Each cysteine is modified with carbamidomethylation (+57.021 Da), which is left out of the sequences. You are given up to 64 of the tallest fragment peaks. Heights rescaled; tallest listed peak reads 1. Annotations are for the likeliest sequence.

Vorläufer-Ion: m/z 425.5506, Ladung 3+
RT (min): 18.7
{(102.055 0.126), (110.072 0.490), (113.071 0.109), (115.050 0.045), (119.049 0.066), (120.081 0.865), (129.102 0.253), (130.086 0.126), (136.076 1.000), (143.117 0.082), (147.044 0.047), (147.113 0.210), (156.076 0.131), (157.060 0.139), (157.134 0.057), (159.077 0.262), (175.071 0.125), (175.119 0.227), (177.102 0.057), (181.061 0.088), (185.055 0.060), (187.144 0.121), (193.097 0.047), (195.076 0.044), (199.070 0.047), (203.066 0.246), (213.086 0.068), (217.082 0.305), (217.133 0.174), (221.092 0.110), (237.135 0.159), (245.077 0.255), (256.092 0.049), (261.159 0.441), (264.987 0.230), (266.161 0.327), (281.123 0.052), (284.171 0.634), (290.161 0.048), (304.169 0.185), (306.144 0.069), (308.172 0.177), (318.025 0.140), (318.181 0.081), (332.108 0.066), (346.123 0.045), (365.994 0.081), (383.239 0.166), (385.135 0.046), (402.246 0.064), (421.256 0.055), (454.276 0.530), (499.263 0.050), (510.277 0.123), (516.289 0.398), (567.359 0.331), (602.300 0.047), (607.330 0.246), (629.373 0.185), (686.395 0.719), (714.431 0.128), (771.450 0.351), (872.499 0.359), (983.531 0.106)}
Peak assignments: {"y1": 147.113, "y2": 284.171, "y3": 383.239, "y4": 454.276, "y5": 567.359, "y6": 714.431, "y7": 771.450, "y8": 872.499, "y11++": 602.300, "b2": 159.077, "y1-H2O": 129.102, "y1-NH3": 130.086, "y2-H2O": 266.161, "y9-H2O": 983.531, "b3-H2O": 256.092, "b4-H2O": 385.135, "int TGF": 306.144, "int AVH": 308.172, "int GFI": 318.181, "int SDE": 332.108, "int DET": 346.123, "int IAVH": 421.256, "immonium E": 102.055, "immonium H": 110.072, "immonium F": 120.081}
Candidate sequences:
- ASDETGFIAVHK: 0.99
Modifications: none | Elemental formula: C56H87N15O19 | Calculated mass: 1273.6303 Da | Error: -0.2 ppm | Share of listed intensity explained: 47% | Backbone bonds with an ion: 10 of 11 | Organism: Mus musculus | Neutral mass: 1273.630 Da | Residues whose order the peaks leave open: D3-E4
Another precursor seems to contribute: YGINNIR (2+), giving y1 175.119, b2 221.092, y3 402.246, y4 516.289, y5 629.373, y6 686.395

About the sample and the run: The biological source of the sample is Mus musculus. Protease used: trypsin. Source instrument: Q Exactive HF.